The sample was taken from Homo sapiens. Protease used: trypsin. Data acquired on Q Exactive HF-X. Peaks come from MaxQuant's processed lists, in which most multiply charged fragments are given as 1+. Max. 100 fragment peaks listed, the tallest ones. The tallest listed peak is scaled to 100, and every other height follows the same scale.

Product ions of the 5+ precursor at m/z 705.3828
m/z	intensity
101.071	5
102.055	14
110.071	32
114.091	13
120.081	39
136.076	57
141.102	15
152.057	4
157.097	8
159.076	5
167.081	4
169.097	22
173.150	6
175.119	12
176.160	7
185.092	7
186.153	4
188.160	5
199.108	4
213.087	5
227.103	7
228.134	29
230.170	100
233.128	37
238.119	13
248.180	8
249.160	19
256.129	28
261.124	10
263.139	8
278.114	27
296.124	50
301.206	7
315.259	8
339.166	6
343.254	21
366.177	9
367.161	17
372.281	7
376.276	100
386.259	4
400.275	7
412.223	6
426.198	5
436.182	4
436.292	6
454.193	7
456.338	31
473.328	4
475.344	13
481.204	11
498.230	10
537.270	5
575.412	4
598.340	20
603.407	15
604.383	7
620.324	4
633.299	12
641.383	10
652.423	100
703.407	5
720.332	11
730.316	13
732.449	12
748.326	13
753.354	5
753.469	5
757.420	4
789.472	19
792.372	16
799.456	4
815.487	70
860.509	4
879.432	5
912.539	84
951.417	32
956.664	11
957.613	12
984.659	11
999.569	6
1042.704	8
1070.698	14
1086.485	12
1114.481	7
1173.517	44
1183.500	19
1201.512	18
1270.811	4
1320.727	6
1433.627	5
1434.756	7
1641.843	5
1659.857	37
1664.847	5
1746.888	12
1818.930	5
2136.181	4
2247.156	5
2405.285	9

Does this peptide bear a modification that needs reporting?
Yes, this peptide has a TMT 6/10/11-plex tag on the N-terminus, a TMT 6/10/11-plex tag on K13 and a TMT 6/10/11-plex tag on K25.

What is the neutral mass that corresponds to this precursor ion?
By the relation M = (m/z − 1.00728) × 5, M is 3521.878 Da.

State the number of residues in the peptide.
Residues: 25.

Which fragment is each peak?
376.276	y1
475.344	y2
604.383	y3
1320.727	y8
2136.181	y13
2405.285	y16
343.254	b1
456.338	b2
603.407	b3
732.449	b4
789.472	b5
860.509	b6
1659.857	y11-18
315.259	a1
575.412	a3
366.177	int HEV
102.055	imm E
110.071	imm H
120.081	imm F
230.170	tag ion

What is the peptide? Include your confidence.
[TMT6plex]-LLFEGAGSNPGDK[TMT6plex]TLEDRFFEHEVK[TMT6plex]
Assignment confidence: firm

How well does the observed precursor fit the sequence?
Theoretical m/z = 705.3825, thus error = +0.4 ppm.

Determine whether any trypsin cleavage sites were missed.
The chain stayed uncut after K13 and R18, which makes 2.

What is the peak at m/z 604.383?
m/z 604.383 corresponds to y3, i.e. the last 3 residues (EVK), charge 1+.

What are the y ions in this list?
y1, y2, y3, y8, y13 and y16.